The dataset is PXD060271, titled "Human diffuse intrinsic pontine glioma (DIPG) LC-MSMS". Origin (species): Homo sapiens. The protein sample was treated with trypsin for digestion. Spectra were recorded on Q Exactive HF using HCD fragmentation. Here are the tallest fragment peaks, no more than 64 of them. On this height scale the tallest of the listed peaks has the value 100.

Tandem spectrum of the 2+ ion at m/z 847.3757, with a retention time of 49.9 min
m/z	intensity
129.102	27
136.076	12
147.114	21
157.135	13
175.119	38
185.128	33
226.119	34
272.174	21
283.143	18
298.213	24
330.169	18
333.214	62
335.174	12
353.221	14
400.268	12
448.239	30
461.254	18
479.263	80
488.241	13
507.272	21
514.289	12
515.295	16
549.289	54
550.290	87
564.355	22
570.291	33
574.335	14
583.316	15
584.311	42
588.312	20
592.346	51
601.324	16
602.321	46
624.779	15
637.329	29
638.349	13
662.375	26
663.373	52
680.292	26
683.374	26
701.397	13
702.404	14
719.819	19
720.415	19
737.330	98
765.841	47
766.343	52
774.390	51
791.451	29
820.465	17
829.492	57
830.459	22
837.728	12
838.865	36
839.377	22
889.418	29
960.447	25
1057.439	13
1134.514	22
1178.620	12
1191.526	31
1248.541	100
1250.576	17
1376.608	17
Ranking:
* YGPQGGC[+71.0371]ADHSVFER - 90%
Mods: propionamide on C7
Monoisotopic mass: 1692.7315 Da
Bonds covered: 11 of 14
Protein: Disintegrin and metalloproteinase domain-containing protein 10 (ADAM10, O14672)
Taxon: Homo sapiens
Peak identities:
imm Y 136.076
y1 175.119
y11(2+) 624.779
y5 637.329
y12-NH3(2+) 680.292
y13(2+) 737.330
y14(2+) 765.841
y14(2+) 13C 766.343
y6 774.390
p-NH3(2+) 838.865
y7 889.418
y8 960.447
y9 1134.514
y10 1191.526
y11 1248.541
y12 1376.608